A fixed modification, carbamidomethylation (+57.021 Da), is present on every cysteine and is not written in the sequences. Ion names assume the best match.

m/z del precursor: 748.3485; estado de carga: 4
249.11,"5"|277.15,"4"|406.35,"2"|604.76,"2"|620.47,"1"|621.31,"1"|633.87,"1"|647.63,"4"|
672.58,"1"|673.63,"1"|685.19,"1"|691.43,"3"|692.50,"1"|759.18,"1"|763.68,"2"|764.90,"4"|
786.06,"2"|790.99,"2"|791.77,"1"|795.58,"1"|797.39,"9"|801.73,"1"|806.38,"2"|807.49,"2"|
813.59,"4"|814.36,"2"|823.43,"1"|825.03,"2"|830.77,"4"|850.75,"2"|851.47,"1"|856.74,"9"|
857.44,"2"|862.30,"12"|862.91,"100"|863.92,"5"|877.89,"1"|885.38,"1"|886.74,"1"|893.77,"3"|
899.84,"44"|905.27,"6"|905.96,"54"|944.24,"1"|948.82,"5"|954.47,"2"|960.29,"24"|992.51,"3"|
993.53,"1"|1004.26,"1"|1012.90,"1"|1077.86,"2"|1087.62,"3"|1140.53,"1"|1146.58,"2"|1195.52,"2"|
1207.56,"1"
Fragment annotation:
691.43,y6
806.38,y7 +D
905.27,y8 +V
992.51,y9 +S
1195.52,y21^2
797.39,y21^3
862.30,y23^3 +PV
899.84,b24^3
813.59,y14-18^2
856.74,y23-18^3
249.11,a2
692.50,y6 M+1
993.53,y9 M+1
Proposed peptides:
1. IYEPVTDGTKDQCYISKSVDATSHFE: almost certain
Chemical formula: C130H196N32O47S
Theoretical neutral mass: 2989.3651 Da
Share of listed intensity explained: 28%
Backbone bonds with an ion: 7 of 25
Protein match: Probable secretory pathway GDP dissociation inhibitor 1 (gdi1, Q10305)
Position in protein: 386-411
Organism: Schizosaccharomyces pombe
Measured neutral mass: 2989.365 Da
Order taken from the database: I1-E3, P4-V5, T6-K17, A21-H24, F25-E26

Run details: The biological material was derived from Schizosaccharomyces pombe OY26. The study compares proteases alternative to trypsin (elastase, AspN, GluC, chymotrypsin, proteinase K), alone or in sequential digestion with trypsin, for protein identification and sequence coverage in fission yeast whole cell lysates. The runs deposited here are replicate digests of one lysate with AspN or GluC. Recorded for this sample: strain: oy26; material: whole cell lysate; extract: in-gel digest with GluC. The sample was digested using Glu-C. Fragmentation by CID; spectra measured on LTQ Orbitrap Elite. Fragments were measured at unit resolution, so match them within 0.5 m/z.